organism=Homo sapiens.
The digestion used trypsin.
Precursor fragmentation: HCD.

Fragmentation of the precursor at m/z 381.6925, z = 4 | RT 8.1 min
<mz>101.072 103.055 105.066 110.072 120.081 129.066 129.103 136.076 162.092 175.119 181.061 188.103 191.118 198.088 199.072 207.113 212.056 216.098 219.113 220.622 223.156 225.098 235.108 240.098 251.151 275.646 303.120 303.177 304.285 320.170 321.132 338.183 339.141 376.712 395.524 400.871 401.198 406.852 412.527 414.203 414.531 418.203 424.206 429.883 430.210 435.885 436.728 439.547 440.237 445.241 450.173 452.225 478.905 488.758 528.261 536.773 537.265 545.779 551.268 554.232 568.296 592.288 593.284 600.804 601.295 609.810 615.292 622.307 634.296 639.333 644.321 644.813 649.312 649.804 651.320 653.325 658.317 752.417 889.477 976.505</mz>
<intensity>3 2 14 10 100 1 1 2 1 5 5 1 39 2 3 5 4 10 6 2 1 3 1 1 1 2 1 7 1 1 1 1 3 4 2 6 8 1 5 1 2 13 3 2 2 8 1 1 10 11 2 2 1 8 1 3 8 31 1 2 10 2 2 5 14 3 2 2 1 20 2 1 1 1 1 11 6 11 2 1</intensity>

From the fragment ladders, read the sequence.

Converting the precursor at m/z 381.6925 (4+) to neutral mass gives 1522.741 Da.

y series, read from the C-terminus, beginning at water plus a proton (19.018):
y1 175.119: +156.101 = R
y2 303.177: +128.058 = Q
y3 440.237: +137.060 = H
y4 568.296: +128.059 = Q
y5 639.333: +71.037 = A
y6 752.417: +113.084 = L/I
y7 889.477: +137.060 = H
y8 976.505: +87.028 = S
Subtracting the last y ion from MH+: 547.24 = a gap (residues unknown)

Putting the steps together: [gap 547.24]SHLAQHQR. This is not a full sequence. Mass does not tell L from I, so L stands for either.

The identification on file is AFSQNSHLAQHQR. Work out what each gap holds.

- AFSQN: calculated 547.239, observed 547.24
The peptide's calculated mass is 1522.739 Da.

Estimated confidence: near certain
Fragment annotation:
imm. Q	101.072
imm. H	110.072
imm. F	120.081
y1+	175.119
int. SQ-CO	188.103
a2+	191.118
int. SQ-H2O	198.088
int. FS-CO	207.113
int. SQ	216.098
b2+	219.113
y3++	220.622
int. HL-CO	223.156
int. SH	225.098
int. FS	235.108
int. HL	251.151
y2+	303.177
y5++	320.170
int. NSH-H2O	321.132
int. SHL	338.183
int. NSH	339.141
y6++	376.712
y11+++	435.885
y7-NH3++	436.728
y3+	440.237
y7++	445.241
int. NSHL	452.225
y8++	488.758
y9-H2O++	536.773
y9-NH3++	537.265
y9++	545.779
y4-NH3+	551.268
y4+	568.296
y10-H2O++	600.804
y10-NH3++	601.295
y10++	609.810
y5-NH3+	622.307
y5+	639.333
y11-H2O++	644.321
y11-NH3++	644.813
y11++	653.325
y6+	752.417
y7+	889.477
y8+	976.505